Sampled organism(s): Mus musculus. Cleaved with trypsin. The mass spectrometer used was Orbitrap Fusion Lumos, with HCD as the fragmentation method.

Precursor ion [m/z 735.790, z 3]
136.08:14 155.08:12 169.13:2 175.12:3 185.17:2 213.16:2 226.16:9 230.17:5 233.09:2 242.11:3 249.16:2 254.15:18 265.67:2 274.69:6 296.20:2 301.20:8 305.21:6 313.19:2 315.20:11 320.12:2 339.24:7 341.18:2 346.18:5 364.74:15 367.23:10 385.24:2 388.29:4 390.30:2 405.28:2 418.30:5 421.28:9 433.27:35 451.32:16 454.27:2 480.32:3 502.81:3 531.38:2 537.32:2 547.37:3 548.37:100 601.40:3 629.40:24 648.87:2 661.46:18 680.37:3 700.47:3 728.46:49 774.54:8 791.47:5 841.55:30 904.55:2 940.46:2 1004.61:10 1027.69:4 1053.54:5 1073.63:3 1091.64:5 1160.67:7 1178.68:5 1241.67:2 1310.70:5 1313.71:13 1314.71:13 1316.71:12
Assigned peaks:
- 451.32: y1 +K(+304.21)
- 548.37: y2 +P
- 274.69: y2++
- 661.46: y3 +L
- 774.54: y4 +I
- 1027.69: y7 +PGV
- 433.27: b1 +(+304.21)-Q
- 629.40: b3 +PV
- 728.46: b4 +V
- 841.55: b5 +I
- 1004.61: b6 +Y
- 1091.64: b7 +S
- 1178.68: b8 +S
- 1073.63: b7-H2O
- 1160.67: b8-H2O
- 405.28: a1
- 601.40: a3
- 700.47: a4
- 155.08: internal-PG
- 185.17: internal-VI-CO
- 213.16: internal-VI
- 242.11: internal-SPG
- 254.15: internal-PGV
- 296.20: internal-PVV
- 341.18: internal-SPGV
- 367.23: internal-PGVI
- 480.32: internal-PGVIL
- 136.08: Imm-Y
- 305.21: intact tag
Likeliest peptide: (+304.21)-QPVVIYSSPGVILPK(+304.21)
Confidence: confident
Molecular formula: C92[13C]14H175N19[15N]4O26
Protein: Carnitine O-acetyltransferase (Crat, P47934)
Residues: 112-126
Precursor neutral mass: 2204.348 Da